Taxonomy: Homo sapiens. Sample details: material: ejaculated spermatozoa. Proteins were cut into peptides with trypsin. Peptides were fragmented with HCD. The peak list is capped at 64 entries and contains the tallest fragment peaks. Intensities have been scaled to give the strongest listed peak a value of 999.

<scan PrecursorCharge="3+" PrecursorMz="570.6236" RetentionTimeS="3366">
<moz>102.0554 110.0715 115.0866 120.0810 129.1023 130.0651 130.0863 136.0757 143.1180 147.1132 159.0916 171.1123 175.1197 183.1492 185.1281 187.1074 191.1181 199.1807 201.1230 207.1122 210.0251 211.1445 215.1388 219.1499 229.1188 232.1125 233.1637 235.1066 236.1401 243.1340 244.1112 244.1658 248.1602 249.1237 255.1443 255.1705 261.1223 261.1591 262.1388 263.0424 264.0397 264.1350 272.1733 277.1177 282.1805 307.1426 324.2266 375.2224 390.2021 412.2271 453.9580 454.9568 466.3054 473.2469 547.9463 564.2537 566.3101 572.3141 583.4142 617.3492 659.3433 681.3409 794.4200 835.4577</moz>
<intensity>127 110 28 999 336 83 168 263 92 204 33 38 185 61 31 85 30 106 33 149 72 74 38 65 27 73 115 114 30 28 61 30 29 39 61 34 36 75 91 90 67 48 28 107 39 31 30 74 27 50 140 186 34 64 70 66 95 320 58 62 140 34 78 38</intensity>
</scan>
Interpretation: [Acetyl]-KQNWFEAFEILDK (confident)
Precursor error: +1.7 ppm | Share of listed intensity explained: 40% | Bond coverage: 7 of 12 | Organism: Homo sapiens | Residues the ladder does not order: Q2-N3, W4-E6, A7-F8, E9-I10
Annotation:
- immonium E, 102.06
- immonium F, 120.08
- y1-H2O, 129.10
- y1-NH3, 130.09
- a1, 143.12
- y1, 147.11
- immonium W, 159.09
- b1, 171.11
- b3++, 207.11
- y4-NH3++, 236.14
- y2, 262.14
- y3, 375.22
- FEI internal, 390.20
- y5, 617.35
- y7, 835.46